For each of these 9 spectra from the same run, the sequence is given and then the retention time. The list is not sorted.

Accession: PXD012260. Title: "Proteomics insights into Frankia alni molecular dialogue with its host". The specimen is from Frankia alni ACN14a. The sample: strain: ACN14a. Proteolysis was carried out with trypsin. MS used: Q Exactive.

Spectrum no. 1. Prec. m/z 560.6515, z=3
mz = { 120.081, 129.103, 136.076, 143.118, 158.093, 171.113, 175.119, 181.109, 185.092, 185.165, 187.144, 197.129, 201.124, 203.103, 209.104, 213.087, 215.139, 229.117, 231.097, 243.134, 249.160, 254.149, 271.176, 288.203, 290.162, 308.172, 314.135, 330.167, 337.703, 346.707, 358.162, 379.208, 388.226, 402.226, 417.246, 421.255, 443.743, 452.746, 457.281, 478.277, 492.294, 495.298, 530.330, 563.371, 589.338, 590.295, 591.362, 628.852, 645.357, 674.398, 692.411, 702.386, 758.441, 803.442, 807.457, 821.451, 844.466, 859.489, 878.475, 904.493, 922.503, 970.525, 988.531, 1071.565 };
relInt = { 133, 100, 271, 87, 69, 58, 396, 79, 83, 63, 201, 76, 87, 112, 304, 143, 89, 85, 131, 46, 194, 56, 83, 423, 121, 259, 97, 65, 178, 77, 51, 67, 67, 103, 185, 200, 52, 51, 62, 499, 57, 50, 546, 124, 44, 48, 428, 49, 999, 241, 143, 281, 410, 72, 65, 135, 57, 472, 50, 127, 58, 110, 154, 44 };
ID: HAVIGLTETLDLELR (very high)
Marked peaks:
mz,ion
143.118,internal AV-CO
158.093,y1-NH3
171.113,internal AV
175.119,y1
181.109,a2
187.144,internal LT-CO
197.129,internal LT-H2O
201.124,internal LD-CO
203.103,internal TE-CO
209.104,b2
213.087,internal TE-H2O
215.139,internal LT
229.117,internal LD
231.097,internal TE
243.134,internal LE
271.176,y2-NH3
288.203,y2
290.162,b3-H2O
308.172,b3
330.167,internal TLD
337.703,b7-H2O(2+)
346.707,b7(2+)
358.162,internal DLE
402.226,b8-H2O(2+)
417.246,y3
421.255,b4
452.746,b9-H2O(2+)
478.277,b5
530.330,y4
563.371,a6
591.362,b6
645.357,y5
674.398,b7-H2O
692.411,b7
758.441,y6
803.442,b8-H2O
821.451,b8
859.489,y7
904.493,b9-H2O
922.503,b9
970.525,y8-H2O
988.531,y8
1071.565,y9-H2O
RT: 53.7 min

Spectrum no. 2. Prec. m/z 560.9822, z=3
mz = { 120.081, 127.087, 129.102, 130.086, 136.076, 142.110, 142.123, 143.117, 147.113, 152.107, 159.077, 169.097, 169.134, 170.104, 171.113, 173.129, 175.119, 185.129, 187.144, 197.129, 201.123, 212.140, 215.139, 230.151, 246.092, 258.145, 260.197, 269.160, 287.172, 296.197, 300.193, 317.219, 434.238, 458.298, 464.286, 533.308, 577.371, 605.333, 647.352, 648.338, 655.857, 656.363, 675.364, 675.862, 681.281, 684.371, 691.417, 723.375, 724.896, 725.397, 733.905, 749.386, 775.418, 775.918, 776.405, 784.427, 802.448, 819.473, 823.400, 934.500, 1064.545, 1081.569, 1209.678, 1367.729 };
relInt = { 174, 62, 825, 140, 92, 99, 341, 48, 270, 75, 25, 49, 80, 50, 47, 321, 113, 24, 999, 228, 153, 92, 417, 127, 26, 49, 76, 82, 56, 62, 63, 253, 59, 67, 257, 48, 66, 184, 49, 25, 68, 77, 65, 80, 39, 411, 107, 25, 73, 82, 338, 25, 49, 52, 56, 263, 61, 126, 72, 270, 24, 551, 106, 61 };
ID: ITVGTKFDQNLFGLK (very high)
Marked peaks:
mz,ion
120.081,imm. F
129.102,y1-H2O
130.086,y1-NH3
143.117,internal GL-CO
147.113,y1
159.077,internal GT
171.113,internal GL
173.129,internal TV-CO
187.144,a2
197.129,b2-H2O
201.123,internal TV
212.140,internal TK-H2O
215.139,b2
230.151,internal TK
258.145,internal TVG
260.197,y2
269.160,internal GTK-H2O
287.172,internal GTK
296.197,b3-H2O
300.193,y3-NH3
317.219,y3
434.238,internal GTKF
464.286,y4
577.371,y5
605.333,y10(2+)
647.352,y11-NH3(2+)
655.857,y11(2+)
656.363,y11(2+) iso1
675.364,y12-H2O(2+)
675.862,y12-NH3(2+)
684.371,y12(2+)
691.417,y6
724.896,y13-H2O(2+)
725.397,y13-NH3(2+)
733.905,y13(2+)
775.418,y14-H2O(2+)
775.918,y14-NH3(2+)
784.427,y14(2+)
802.448,y7-NH3
819.473,y7
934.500,y8
1064.545,y9-NH3
1081.569,y9
1367.729,y12
RT: 51.4 min

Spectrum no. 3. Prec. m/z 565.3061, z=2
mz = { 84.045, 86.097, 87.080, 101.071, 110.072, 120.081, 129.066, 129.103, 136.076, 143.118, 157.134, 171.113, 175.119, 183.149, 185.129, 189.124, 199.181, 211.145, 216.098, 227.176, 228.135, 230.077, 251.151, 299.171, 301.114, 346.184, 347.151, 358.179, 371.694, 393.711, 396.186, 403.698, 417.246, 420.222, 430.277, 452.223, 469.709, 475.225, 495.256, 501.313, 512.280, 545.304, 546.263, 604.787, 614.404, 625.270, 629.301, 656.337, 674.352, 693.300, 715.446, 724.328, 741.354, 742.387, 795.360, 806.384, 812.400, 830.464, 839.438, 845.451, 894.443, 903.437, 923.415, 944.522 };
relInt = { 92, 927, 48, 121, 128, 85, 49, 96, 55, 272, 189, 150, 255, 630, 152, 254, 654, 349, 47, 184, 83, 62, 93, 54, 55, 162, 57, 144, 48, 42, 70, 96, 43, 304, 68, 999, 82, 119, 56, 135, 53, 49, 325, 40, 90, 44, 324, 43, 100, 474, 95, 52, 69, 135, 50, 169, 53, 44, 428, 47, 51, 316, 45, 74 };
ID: LLPLM(+15.99)AEGNR (very high)
Marked peaks:
mz,ion
84.045,imm. E-H2O
86.097,imm. L/I
175.119,y1
183.149,internal LP-CO
199.181,a2
211.145,internal LP
227.176,b2
301.114,internal EGN
346.184,y3
347.151,y6(2+)
358.179,internal PLM(+15.99)
371.694,y7-CH4SO(2+)
403.698,y7(2+)
420.222,y8-CH4SO(2+)
452.223,y8(2+)
475.225,y4
546.263,y5
629.301,y6-CH4SO
693.300,y6
742.387,y7-CH4SO
806.384,y7
839.438,y8-CH4SO
903.437,y8
Another precursor seems to contribute: GLGANVDNAQVA, charge 2, m/z 564.79; its peaks: b2 171.113, y2 189.124, b3 228.135, b4 299.171, b6 512.280, b8 741.354
RT: 36.2 min

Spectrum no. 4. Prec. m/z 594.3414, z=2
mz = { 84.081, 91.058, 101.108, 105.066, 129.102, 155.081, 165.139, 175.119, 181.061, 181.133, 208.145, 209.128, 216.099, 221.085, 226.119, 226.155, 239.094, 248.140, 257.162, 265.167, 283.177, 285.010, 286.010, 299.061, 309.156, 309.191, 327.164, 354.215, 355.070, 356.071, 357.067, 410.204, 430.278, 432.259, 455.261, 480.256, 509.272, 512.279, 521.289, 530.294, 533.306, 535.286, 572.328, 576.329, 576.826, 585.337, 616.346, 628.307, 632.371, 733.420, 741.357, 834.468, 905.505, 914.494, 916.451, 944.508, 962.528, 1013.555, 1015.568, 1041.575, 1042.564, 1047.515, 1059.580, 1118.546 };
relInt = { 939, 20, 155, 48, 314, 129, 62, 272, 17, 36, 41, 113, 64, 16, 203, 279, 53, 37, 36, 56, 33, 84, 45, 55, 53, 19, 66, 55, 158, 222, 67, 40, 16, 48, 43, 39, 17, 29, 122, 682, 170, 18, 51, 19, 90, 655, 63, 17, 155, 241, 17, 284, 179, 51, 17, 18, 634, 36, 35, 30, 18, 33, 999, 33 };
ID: KPGATTVTSAVR (very high)
Marked peaks:
mz,ion
84.081,imm. K-NH3
101.108,a1
155.081,internal PG
175.119,y1
208.145,b2-H2O
209.128,b2-NH3
226.119,internal PGA
226.155,b2
257.162,y2-NH3
265.167,b3-H2O
283.177,b3
327.164,internal PGAT
354.215,b4
432.259,y4
455.261,b5
521.289,y11-H2O(2+)
530.294,y11(2+)
533.306,y5
585.337,parent-H2O(2+)
632.371,y6
733.420,y7
834.468,y8
905.505,y9
914.494,b10
944.508,y10-H2O
962.528,y10
1013.555,b11
1041.575,y11-H2O
1059.580,y11
RT: 15.6 min

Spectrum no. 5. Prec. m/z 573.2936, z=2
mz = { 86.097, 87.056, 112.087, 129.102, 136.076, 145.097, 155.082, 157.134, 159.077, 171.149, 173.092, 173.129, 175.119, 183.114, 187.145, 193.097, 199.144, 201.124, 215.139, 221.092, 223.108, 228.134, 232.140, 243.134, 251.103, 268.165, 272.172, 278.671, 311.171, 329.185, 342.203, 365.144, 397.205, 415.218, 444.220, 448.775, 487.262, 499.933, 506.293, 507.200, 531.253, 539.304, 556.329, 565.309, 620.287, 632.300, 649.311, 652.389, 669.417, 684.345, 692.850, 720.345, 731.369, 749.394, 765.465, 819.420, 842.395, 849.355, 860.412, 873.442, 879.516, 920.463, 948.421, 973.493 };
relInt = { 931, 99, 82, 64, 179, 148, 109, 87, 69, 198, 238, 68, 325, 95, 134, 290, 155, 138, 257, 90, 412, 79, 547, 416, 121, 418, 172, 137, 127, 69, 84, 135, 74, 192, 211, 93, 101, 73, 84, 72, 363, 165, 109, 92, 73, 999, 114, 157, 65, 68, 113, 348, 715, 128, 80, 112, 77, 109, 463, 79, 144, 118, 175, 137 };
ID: ATLEVTSPDGR (very high)
Marked peaks:
mz,ion
86.097,imm. L/I
112.087,imm. R-NH3
145.097,a2
155.082,b2-H2O
173.092,b2
173.129,internal VT-CO
175.119,y1
183.114,internal VT-H2O
187.145,internal TL-CO
201.124,internal VT
215.139,internal TL
232.140,y2
243.134,internal LE
268.165,b3-H2O
342.203,internal LEV
397.205,b4-H2O
415.218,b4
444.220,y4
531.253,y5
632.300,y6
731.369,y7
842.395,y8-H2O
860.412,y8
973.493,y9
RT: 27.9 min

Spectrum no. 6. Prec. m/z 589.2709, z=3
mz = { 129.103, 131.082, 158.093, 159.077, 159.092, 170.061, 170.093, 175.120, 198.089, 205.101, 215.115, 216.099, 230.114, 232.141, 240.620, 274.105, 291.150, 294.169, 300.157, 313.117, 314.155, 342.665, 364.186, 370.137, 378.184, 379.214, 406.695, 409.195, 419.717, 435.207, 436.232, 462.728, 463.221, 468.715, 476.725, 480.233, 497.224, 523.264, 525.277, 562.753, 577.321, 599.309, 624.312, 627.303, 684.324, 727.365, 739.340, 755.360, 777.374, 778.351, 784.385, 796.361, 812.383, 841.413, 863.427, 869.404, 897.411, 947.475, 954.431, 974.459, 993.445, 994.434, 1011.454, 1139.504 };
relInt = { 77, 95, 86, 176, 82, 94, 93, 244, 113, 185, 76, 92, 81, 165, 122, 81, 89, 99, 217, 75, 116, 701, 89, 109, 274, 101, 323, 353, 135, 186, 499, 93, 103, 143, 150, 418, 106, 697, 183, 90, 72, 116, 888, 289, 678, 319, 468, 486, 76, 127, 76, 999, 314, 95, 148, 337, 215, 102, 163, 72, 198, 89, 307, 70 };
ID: RHDAFGAGGTGDTSGFGR (very high)
Marked peaks:
mz,ion
131.082,internal GT-CO
158.093,y1-NH3
159.077,internal GT
175.120,y1
198.089,internal GGT-H2O
205.101,b3(2+)
215.115,y2-NH3
216.099,internal GGT
232.141,y2
240.620,b4(2+)
274.105,internal TGD
294.169,b2
314.155,b5(2+)
342.665,b6(2+)
378.184,b7(2+)
379.214,y3
406.695,b8(2+)
409.195,b3
435.207,b9(2+)
436.232,y4
468.715,y10-H2O(2+)
476.725,b10-H2O(2+)
480.233,b4
497.224,y11-H2O(2+)
523.264,y5
562.753,b12-H2O(2+)
599.309,a5
624.312,y6
627.303,b5
684.324,b6
727.365,a7
739.340,y7
755.360,b7
778.351,y8-H2O
784.385,a8
796.361,y8
812.383,b8
841.413,a9
869.404,b9
897.411,y9
954.431,y10
993.445,y11-H2O
994.434,y11-NH3
1011.454,y11
1139.504,y13
RT: 22.9 min

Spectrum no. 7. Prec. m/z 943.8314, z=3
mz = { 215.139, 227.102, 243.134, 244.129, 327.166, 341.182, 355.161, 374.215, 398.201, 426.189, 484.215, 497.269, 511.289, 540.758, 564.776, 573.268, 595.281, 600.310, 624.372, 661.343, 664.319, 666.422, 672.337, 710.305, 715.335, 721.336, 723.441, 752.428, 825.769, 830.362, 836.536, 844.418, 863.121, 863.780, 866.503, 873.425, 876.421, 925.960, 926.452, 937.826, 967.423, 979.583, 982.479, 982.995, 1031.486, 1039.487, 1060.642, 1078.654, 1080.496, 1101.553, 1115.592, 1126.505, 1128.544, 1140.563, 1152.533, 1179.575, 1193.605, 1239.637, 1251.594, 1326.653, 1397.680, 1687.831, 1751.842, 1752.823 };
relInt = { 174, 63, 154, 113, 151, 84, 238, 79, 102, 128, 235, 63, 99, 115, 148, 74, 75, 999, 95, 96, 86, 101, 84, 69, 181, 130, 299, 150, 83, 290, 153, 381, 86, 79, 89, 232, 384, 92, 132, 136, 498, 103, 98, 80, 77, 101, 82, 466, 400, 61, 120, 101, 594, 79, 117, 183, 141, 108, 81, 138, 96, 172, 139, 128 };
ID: EILGPDKLLVPEQAFVLHDDPEQAR (very high)
Marked peaks:
mz,ion
215.139,a2
227.102,internal PE
243.134,b2
341.182,internal PDK
355.161,internal PEQ
374.215,y3
398.201,internal GPDK
484.215,y8(2+)
540.758,y9(2+)
573.268,internal PEQAF
600.310,y5
666.422,internal PDKLLV
672.337,internal PEQAFV
715.335,y6
752.428,b14(2+)
830.362,y7
863.121,y23(3+)
866.503,b8
876.421,y15(2+)
925.960,y16(2+)
937.826,parent-H2O(3+)
967.423,y8
979.583,b9
1060.642,b10-H2O
1078.654,b10
1080.496,y9
1115.592,b20(2+)
1179.575,y10
1326.653,y11
1397.680,y12
1751.842,y15
Another precursor seems to contribute: SGVTVAIEDVVAPPNKAEILDDYEQR, charge 3, m/z 943.48; its peaks: b3 244.129, y4 595.281, y10 1251.594, y14 1687.831
RT: 54.3 min

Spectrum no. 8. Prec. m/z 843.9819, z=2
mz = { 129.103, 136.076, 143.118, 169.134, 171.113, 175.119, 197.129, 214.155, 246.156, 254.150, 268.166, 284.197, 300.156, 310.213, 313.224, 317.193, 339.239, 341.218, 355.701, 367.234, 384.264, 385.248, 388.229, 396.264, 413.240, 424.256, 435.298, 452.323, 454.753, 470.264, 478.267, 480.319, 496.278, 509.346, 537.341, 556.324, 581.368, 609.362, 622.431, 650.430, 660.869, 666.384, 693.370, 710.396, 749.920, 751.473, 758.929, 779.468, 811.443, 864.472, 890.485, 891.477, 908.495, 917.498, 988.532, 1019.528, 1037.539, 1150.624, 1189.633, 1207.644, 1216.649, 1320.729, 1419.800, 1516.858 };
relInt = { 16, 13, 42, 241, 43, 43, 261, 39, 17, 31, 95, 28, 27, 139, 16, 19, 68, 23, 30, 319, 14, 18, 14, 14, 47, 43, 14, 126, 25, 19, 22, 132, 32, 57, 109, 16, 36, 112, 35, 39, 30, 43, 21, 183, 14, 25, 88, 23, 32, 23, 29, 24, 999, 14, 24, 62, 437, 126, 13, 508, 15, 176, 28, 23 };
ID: GIPVLGIEPTPGPAAAAR (very high)
Marked peaks:
mz,ion
143.118,a2
169.134,internal PV-CO
171.113,b2
175.119,y1
197.129,internal PV
246.156,y2
268.166,b3
284.197,internal LGI
300.156,internal GIE
310.213,internal IPV
317.193,y3
339.239,a4
367.234,b4
388.229,y4
413.240,internal LGIE
452.323,a5
454.753,y10(2+)
480.319,b5
509.346,a6
537.341,b6
556.324,y6
609.362,internal PVLGIE
622.431,a7
650.430,b7
660.869,y14(2+)
693.370,y8-NH3
710.396,y8
749.920,y16-H2O(2+)
751.473,a8
758.929,y16(2+)
779.468,b8
811.443,y9
890.485,y10-H2O
891.477,y10-NH3
908.495,y10
1019.528,y11-H2O
1037.539,y11
1150.624,y12
1189.633,y13-H2O
1207.644,y13
1320.729,y14
1419.800,y15
1516.858,y16
RT: 52.8 min

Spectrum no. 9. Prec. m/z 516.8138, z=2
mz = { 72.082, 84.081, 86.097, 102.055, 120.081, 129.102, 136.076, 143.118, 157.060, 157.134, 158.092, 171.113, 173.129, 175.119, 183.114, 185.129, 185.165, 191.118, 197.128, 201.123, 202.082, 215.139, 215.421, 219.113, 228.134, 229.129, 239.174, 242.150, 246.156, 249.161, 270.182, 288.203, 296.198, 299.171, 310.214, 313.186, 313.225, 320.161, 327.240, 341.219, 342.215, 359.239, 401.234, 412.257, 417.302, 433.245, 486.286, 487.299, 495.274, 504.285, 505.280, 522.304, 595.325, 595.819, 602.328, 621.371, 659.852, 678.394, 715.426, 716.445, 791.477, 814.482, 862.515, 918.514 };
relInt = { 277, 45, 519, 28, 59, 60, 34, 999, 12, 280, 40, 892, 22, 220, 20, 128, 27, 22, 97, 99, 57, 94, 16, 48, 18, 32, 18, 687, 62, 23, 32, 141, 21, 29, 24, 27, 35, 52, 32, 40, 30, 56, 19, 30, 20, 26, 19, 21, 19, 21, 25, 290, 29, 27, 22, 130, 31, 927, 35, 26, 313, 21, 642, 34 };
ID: AVALGVYIAR (very high)
Marked peaks:
mz,ion
72.082,imm. V
86.097,imm. L/I
136.076,imm. Y
143.118,a2
157.134,internal AL-CO
158.092,y1-NH3
171.113,b2
175.119,y1
185.129,internal AL
229.129,y2-NH3
242.150,b3
246.156,y2
270.182,internal LGV
320.161,internal GVY
341.219,internal VALG
342.215,y3-NH3
359.239,y3
412.257,b5
433.245,internal LGVY
505.280,y4-NH3
522.304,y4
621.371,y5
678.394,y6
791.477,y7
862.515,y8
RT: 45.5 min